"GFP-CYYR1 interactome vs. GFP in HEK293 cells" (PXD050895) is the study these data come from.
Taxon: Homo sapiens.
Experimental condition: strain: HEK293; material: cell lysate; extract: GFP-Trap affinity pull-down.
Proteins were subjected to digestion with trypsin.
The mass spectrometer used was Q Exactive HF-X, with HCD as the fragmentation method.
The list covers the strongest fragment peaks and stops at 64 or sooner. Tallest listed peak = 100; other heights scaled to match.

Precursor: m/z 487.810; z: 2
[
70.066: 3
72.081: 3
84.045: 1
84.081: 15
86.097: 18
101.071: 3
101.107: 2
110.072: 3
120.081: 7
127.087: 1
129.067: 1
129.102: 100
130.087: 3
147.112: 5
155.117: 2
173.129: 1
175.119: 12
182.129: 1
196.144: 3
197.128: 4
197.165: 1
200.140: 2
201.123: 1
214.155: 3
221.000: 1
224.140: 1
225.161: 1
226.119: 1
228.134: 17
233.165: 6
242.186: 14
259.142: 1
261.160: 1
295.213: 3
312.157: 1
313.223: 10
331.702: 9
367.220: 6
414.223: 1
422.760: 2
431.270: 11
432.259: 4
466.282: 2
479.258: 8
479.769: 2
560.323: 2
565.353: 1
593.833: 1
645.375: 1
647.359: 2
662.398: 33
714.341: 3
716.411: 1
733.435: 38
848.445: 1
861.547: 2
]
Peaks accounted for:
mz,ion
175.119,y1 +R
466.282,y3 +YK
662.398,y5 +PV
331.702,y5^2
733.435,y6 +A
367.220,y6^2
431.270,y7^2 +K
242.186,b2 +IK
313.223,b3 +A
645.375,y5-NH3
716.411,y6-NH3
225.161,b2-NH3
295.213,b3-H2O
197.128,b4-NH3^2
200.140,int(KA)
70.066,Imm-P
72.081,Imm-V
84.081,Imm-K-NH3
86.097,Imm-L/I
101.107,Imm-K
Best match: IKAPVYKR
How sure: confident
Runners-up: none close
Monoisotopic mass: 973.6073 Da | Share of listed intensity explained: 49% | Protein match: Phenylalanine--tRNA ligase beta subunit (FARSB, Q9NSD9) | Residues: 91-98